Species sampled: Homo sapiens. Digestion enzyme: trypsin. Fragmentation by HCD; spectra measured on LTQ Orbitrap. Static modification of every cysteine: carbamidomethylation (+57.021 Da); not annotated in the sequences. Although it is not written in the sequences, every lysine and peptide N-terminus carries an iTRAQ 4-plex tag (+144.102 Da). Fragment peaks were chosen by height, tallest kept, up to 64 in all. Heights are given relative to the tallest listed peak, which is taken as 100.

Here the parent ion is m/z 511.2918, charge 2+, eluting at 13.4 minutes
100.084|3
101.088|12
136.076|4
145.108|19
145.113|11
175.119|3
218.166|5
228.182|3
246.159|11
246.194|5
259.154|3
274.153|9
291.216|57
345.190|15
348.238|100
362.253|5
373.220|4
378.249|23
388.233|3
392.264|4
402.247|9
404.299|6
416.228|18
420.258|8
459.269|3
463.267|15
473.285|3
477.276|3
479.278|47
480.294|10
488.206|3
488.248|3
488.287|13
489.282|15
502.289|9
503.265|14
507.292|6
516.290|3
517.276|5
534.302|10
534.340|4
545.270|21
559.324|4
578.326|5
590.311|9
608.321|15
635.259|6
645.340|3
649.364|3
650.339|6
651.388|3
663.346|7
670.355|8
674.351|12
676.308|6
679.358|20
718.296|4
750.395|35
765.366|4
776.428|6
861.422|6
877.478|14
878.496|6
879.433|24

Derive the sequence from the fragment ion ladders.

The uncharged mass of the precursor at m/z 511.2918 (2+) is 1020.569 Da.

Start at 19.018 (water plus a proton) and follow the y series from the C-terminus:
y1 291.216: +272.198 = K(+144.10)
y2 348.238: +57.022 = G
y3 463.267: +115.029 = a gap consistent with D
y4 534.302: +71.035 = A
y5 663.346: +129.044 = E
y6 776.428: +113.082 = L/I
From the end of the y ladder to the whole peptide (MH+): 245.15 = T with the terminal +144.10

b series, reading in from the N-terminus, initial value a proton (1.007):
b1 246.159: +245.152 = T with the terminal +144.10
b3 488.287: +242.128 = tentatively E + L/I, order unknown
b4 559.324: +71.037 = A
b5 674.351: +115.027 = a gap consistent with D
MH+ less water exceeds the last b ion by 329.21, corresponding to tentatively G + K(+144.10), order unknown

Reading, N- to C-terminus: TLEA[115.027 Da]GK (unresolved stretches are given as masses). L stands for leucine or isoleucine, which have the same mass.

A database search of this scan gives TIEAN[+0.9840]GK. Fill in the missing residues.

115.027 Da is N[+0.9840], whose residues add up to 115.027.
Calculated mass 1020.570 Da; observed 1020.569 Da.

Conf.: 99%
Marked peaks: {"y1": 291.216, "y2": 348.238, "y3": 463.267, "y4": 534.302, "y5": 663.346, "y6": 776.428, "b1": 246.159, "b3": 488.287, "b4": 559.324, "b5": 674.351, "y4-H2O": 516.290, "y4-NH3": 517.276, "y5-H2O": 645.340, "a1": 218.166, "p-H2O(2+)": 502.289, "cleaved tag": 145.108}